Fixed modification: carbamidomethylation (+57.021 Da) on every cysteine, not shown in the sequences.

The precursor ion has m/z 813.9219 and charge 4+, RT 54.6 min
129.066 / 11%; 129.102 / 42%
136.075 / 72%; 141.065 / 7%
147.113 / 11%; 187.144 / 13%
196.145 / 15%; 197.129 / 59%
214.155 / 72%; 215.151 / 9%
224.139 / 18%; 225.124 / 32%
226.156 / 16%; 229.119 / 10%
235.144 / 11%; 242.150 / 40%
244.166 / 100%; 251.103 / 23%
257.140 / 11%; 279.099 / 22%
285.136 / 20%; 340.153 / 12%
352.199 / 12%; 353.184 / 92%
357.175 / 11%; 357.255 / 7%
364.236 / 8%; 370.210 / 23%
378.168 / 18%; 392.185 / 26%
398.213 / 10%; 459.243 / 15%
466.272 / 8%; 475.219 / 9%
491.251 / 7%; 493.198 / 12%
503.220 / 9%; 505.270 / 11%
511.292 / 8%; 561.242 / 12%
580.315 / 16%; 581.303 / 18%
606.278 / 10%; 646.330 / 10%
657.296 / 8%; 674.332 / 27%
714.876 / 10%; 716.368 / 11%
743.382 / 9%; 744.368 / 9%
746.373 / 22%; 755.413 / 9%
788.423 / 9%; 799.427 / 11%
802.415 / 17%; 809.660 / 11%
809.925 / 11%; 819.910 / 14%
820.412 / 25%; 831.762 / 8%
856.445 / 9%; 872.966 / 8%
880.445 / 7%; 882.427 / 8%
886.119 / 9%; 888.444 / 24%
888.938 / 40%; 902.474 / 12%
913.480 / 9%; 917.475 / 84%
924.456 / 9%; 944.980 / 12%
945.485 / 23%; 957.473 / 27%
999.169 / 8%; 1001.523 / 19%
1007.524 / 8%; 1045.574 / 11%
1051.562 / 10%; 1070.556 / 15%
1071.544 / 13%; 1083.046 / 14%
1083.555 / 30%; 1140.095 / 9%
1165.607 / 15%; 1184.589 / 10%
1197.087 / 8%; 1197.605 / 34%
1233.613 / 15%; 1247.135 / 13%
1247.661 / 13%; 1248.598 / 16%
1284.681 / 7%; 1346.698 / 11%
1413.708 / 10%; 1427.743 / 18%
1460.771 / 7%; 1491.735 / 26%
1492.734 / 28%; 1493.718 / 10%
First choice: QLQLDYVDLYLIHFPM(+15.99)AMKPGENYLPK
ID confidence: more likely than not, 75%
Other candidates: QLQLDYVDLYLIHFPMAM(+15.99)KPGENYLPK (less likely, 15%)
The site of the modification is ambiguous.
Precursor neutral mass: 3251.658 Da
Assigned peaks for the first candidate: 244.166 y2 | 353.184 b3-NH3 | 917.475 y8 | 136.075 imm Y | 214.155 a2 | 129.102 y1-H2O | 888.938 y15(2+) M+1 | 242.150 b2 | 225.124 b2-NH3 | 1083.555 y18(2+) M+1 | 1492.734 y13 M+1 | 957.473 b8-H2O | 1491.735 y13 | 392.185 int LDY | 820.412 y7 | 888.444 y15(2+) | 945.485 y16(2+) M+1 | 370.210 b3 | 251.103 int DY-CO | 279.099 int DY | 746.373 y13(2+) | 285.136 int HF | 1001.523 y17(2+) | 581.303 b5-NH3 | 1427.743 y13-CH4SO | 224.139 b2-H2O | 378.168 int DYV | 802.415 y7-H2O | 580.315 b5-H2O | 226.156 y2-H2O | 459.243 y8(2+) | 1070.556 b9-H2O | 1233.613 b10-H2O | 819.910 y14(2+) | 1083.046 y18(2+) | 1247.661 y11 | 1071.544 b9-NH3 | 352.199 b3-H2O | 493.198 int DYVD | 944.980 y16(2+) | 1045.574 y9 | 799.427 b13-NH3(2+) | 809.660 prec-NH3(4+) | 257.140 int HF-CO | 505.270 int DLYL | 1346.698 b11-H2O | 147.113 y1 | 229.119 int LD | 743.382 b6-H2O | 744.368 b6-NH3 | 872.966 b14-NH3(2+) | 364.236 int LIH | 466.272 b4-NH3 | 1460.771 b12-NH3 | 491.251 int LDYV | 357.255 y3

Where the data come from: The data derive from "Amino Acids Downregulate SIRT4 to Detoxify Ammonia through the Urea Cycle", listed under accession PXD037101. The sample was obtained from Mus musculus. Sample details: material: liver; extract: carbamyl-lysine peptide immunoenrichment. The digestion used trypsin. Acquisition details: instrument Orbitrap Fusion Lumos, fragmentation HCD.